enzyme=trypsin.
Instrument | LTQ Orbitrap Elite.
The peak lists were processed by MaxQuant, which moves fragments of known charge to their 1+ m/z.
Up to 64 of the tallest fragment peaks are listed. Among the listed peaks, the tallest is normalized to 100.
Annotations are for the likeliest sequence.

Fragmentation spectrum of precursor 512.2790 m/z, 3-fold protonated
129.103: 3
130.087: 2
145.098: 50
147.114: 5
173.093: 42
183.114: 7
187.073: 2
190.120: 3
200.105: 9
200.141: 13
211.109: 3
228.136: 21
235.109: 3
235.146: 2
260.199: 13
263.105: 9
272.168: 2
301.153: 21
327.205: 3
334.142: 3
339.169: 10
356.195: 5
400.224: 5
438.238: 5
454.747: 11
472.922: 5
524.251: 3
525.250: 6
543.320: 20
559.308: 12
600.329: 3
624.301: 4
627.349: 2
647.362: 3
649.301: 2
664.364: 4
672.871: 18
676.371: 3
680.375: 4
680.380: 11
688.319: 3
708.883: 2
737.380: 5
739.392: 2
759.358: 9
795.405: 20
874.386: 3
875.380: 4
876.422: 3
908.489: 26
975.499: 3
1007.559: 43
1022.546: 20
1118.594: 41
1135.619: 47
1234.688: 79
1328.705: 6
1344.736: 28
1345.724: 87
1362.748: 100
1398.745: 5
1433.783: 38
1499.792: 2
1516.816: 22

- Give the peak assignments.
  m/z 147.114: y1+ +K
m/z 260.199: y2+ +L
m/z 543.320: y5+ +PGE
m/z 680.375: y6+ +H
m/z 795.405: y7+ +D
m/z 908.489: y8+ +L
m/z 454.747: y8++
m/z 1007.559: y9+ +V
m/z 1135.619: y10+ +Q
m/z 1234.688: y11+ +V
m/z 1362.748: y12+ +Q
m/z 1433.783: y13+ +A
m/z 173.093: b2+ +TA
m/z 301.153: b3+ +Q
m/z 400.224: b4+ +V
m/z 627.349: b6+ +QV
m/z 129.103: y1-H2O+
m/z 130.087: y1-NH3+
m/z 1118.594: y10-NH3+
m/z 559.308: y10-H2O++
m/z 1344.736: y12-H2O+
m/z 1345.724: y12-NH3+
m/z 672.871: y12-H2O++
m/z 708.883: y13-NH3++
m/z 975.499: b9-NH3+
m/z 145.098: a2+
m/z 187.073: int(GE)
m/z 200.105: int(AQ)
m/z 200.141: int(QV-CO)
m/z 228.136: int(QV)
m/z 327.205: int(VQV)
m/z 356.195: int(QVQ)

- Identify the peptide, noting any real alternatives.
  TAQVQVLDHPGELK, probability 99%